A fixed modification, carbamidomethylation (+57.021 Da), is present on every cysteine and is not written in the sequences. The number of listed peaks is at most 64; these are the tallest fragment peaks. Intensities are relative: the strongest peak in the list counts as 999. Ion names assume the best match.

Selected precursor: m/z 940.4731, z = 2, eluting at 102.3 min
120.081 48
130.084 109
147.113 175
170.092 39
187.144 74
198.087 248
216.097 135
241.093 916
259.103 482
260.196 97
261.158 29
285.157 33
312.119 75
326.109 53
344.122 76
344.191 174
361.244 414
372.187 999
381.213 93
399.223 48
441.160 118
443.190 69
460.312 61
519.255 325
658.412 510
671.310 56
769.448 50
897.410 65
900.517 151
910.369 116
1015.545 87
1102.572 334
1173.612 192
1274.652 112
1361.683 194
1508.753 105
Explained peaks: 147.11 is y1, 260.20 is y2, 361.24 is y3, 460.31 is y4, 658.41 is y6, 900.52 is y8, 1015.55 is y9, 1102.57 is y10, 1173.61 is y11, 1274.65 is y12, 1361.68 is y13, 1508.75 is y14, 259.10 is b2, 372.19 is b3, 519.26 is b4, 130.08 is y1-NH3, 769.45 is y7-NH3, 241.09 is b2-H2O, 344.19 is a3, 261.16 is internal IF, 399.22 is internal PTVT, 120.08 is Imm-F
Proposed sequence: (+43.01)-SQIFSTASDNQPTVTIK
Confidence in the match: highly likely, 90%
Modified residues: carbamylation on the N-terminus; Protein's organism: Homo sapiens; Residues whose order the peaks leave open: S1-Q2, N10-Q11, P12-T13

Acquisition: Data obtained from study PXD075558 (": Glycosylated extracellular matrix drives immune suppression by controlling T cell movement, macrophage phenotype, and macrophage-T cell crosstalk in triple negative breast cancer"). Sampled organism(s): Homo sapiens. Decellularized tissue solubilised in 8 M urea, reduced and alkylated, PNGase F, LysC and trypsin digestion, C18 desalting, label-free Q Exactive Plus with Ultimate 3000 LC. Enzymatic digestion was performed using trypsin.